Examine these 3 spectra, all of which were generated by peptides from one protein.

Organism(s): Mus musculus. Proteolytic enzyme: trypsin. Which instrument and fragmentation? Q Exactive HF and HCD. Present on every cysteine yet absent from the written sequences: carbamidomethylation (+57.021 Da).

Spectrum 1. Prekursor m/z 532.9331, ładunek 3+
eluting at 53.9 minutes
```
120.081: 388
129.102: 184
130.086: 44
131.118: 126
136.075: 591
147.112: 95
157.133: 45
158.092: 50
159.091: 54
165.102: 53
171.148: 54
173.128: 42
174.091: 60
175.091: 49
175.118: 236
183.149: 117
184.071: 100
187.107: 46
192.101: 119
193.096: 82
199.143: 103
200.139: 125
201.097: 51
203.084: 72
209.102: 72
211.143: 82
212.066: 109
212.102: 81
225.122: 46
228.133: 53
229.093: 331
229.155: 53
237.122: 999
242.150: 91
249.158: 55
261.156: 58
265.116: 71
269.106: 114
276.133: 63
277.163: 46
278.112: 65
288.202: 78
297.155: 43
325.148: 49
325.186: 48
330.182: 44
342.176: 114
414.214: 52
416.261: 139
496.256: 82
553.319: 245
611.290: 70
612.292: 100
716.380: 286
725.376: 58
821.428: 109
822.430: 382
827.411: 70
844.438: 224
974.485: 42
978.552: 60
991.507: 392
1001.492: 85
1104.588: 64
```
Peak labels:
- y1, 175.118
- y2, 288.202
- y3, 416.261
- y4, 553.319
- y4^2, 277.163
- y5, 716.380
- y6, 844.438
- y7, 991.507
- y7^2, 496.256
- y8, 1104.588
- b2, 265.116
- y1-NH3, 158.092
- y6-NH3, 827.411
- y6-NH3^2, 414.214
- y7-NH3, 974.485
- a2, 237.122
- internal NI-CO, 200.139
- internal NN-CO, 201.097
- internal NI, 228.133
- internal NN, 229.093
- internal QL, 242.150
- internal FQ, 276.133
- internal YN, 278.112
- internal NNI, 342.176
- imm(F), 120.081
- imm(Y), 136.075
Proposed sequence: TYNNIFQYHQLR
Reliability: 99%

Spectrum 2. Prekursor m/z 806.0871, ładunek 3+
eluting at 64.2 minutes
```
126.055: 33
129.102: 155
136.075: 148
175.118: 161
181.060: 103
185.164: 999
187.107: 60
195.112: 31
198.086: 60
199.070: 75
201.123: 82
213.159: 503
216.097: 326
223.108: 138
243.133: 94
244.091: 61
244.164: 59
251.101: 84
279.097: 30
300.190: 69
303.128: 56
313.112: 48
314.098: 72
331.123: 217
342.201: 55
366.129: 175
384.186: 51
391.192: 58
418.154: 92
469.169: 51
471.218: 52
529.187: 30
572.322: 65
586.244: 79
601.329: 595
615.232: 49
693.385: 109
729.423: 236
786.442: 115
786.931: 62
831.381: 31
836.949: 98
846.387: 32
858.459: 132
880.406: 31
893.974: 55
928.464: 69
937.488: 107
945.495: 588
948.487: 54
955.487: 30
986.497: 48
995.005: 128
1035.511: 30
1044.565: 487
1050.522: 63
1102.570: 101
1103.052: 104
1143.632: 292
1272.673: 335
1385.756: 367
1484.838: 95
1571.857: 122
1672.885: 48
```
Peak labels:
- y1, 175.118
- y3, 391.192
- y5, 601.329
- y6, 729.423
- y7, 858.459
- y8, 945.495
- y9, 1044.565
- y10, 1143.632
- y10^2, 572.322
- y11, 1272.673
- y12, 1385.756
- y12^2, 693.385
- y13, 1484.838
- y14, 1571.857
- y14^2, 786.442
- y15, 1672.885
- y15^2, 836.949
- y16^2, 893.974
- y17^2, 937.488
- y18^2, 995.005
- b2, 213.159
- b3, 300.190
- y8-NH3, 928.464
- y18-NH3^2, 986.497
- y19-NH3^2, 1050.522
- b18-NH3^2, 948.487
- a2, 185.164
- internal SV, 187.107
- internal SQ-H2O, 198.086
- internal LS, 201.123
- internal SQ, 216.097
- internal LE, 243.133
- internal QD, 244.091
- internal SNT, 303.128
- internal SQD-H2O, 313.112
- internal SQD, 331.123
- internal VLE, 342.201
- internal SQDS, 418.154
Proposed sequence: VLSQDSNTSVLEVVSEKPLSER
Reliability: 99%

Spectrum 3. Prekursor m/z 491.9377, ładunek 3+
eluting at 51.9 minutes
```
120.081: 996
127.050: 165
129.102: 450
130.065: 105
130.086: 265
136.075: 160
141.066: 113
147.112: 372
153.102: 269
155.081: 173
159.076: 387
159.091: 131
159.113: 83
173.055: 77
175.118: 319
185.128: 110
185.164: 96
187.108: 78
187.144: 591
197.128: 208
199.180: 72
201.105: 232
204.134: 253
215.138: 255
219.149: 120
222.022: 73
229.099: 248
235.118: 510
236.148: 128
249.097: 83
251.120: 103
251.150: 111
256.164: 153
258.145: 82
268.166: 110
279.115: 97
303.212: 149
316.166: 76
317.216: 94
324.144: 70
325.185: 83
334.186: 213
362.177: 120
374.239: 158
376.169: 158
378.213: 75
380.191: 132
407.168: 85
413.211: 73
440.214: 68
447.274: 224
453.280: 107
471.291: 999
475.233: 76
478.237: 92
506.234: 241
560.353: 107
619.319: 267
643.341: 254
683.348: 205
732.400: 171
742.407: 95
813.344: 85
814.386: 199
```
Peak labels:
- y1, 147.112
- y2, 204.134
- y3, 317.216
- y3^2, 159.113
- y4, 374.239
- y5, 471.291
- y5^2, 236.148
- y7, 643.341
- y8, 742.407
- b2, 173.055
- b4, 407.168
- b5, 506.234
- b6, 619.319
- b7, 732.400
- y1-H2O, 129.102
- y1-NH3, 130.086
- y2-NH3, 187.108
- a5, 478.237
- internal PGL, 268.166
- internal PGLG, 325.185
- internal PHV, 334.186
- internal PHVL, 447.274
- internal PHVLI, 560.353
Proposed sequence: GDPHVLIVGDPGLGK
Reliability: 99%

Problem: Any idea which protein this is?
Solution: DNA helicase MCM8 (Mcm8, Q9CWV1).

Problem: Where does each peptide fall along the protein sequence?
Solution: GDPHVLIVGDPGLGK (439-453), VLSQDSNTSVLEVVSEKPLSER (621-642), TYNNIFQYHQLR (783-794).

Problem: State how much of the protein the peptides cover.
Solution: 49 of 833 residues (6%).